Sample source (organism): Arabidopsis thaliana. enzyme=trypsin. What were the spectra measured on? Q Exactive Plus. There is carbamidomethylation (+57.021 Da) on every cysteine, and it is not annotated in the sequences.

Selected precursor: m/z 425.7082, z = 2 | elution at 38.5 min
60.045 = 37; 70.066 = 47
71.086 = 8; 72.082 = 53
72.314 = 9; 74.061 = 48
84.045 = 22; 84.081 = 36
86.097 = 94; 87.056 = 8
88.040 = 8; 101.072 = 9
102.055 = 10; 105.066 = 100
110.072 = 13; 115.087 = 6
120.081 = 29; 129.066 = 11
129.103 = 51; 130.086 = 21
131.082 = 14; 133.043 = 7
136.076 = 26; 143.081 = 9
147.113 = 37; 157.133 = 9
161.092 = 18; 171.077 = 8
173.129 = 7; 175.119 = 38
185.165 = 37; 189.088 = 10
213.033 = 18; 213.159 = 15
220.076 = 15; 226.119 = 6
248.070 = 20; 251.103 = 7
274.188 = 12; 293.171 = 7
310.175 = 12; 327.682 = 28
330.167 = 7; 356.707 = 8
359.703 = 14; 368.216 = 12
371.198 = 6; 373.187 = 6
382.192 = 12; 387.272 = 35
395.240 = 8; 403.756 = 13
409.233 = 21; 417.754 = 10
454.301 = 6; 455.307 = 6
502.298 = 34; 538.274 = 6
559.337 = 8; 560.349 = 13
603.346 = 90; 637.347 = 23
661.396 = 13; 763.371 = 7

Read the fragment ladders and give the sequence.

Given a precursor m/z of 425.7082 and a charge of 2+, the neutral mass equals 849.402 Da.

y ions in order from the C-terminus, measured from water plus a proton (19.018):
y1 175.119: +156.101 = R
y2 274.188: +99.069 = V
y3 387.272: +113.084 = L/I
y4 502.298: +115.026 = D
y5 603.346: +101.048 = T
y6 763.371: +160.025 = C(+57.02)
Subtracting the last y ion from MH+: 87.04 = S

Record: peptide SCTDLVR, matched; mass 849.401 Da, calculated. These steps cannot tell L from I.

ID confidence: 99%
Peak annotations: a1 60.045; imm. V 72.082; imm. T 74.061; imm. L/I 86.097; imm. D 88.040; imm. C(cam) 133.043; y1 175.119; a2 220.076; b2 248.070; y2 274.188; y5-H2O++ 293.171; int(TDL) 330.167; y6-H2O++ 373.187; y6++ 382.192; y3 387.272; y4 502.298; y5 603.346; y6 763.371